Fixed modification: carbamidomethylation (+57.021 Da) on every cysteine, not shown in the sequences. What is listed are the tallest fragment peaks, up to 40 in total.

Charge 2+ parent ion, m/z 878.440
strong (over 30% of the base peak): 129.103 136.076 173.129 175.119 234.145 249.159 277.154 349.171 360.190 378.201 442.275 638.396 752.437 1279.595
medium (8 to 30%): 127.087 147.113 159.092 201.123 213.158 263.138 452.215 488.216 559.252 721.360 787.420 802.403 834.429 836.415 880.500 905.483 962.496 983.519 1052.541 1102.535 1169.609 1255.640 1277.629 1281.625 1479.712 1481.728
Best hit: LYTVCDVALCVIN[Deamidated]SK
Match probability: 99%
PTMs: deamidation on N13; Elemental formula: C76H126N18O25S2; Cleavages seen: 9 of 14; Taxon: Homo sapiens
Explained peaks: 136.08 = imm(Y); 249.16 = a2; 360.19 = b3-H2O; 277.15 = b2; 378.20 = b3; 349.17 = y3; 1279.60 = y11; 234.15 = y2; 129.10 = y1-H2O; 173.13 = int TV-CO; 201.12 = int TV; 147.11 = y1; 905.48 = y8; 721.36 = y6; 834.43 = y7; 488.22 = int CVIN[Deamidated]; 1479.71 = y13; 213.16 = int VI; 1102.54 = y10-NH3

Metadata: Sample origin: Homo sapiens. The sample: strain: LoVo. Protease used: trypsin. Ions fragmented via HCD.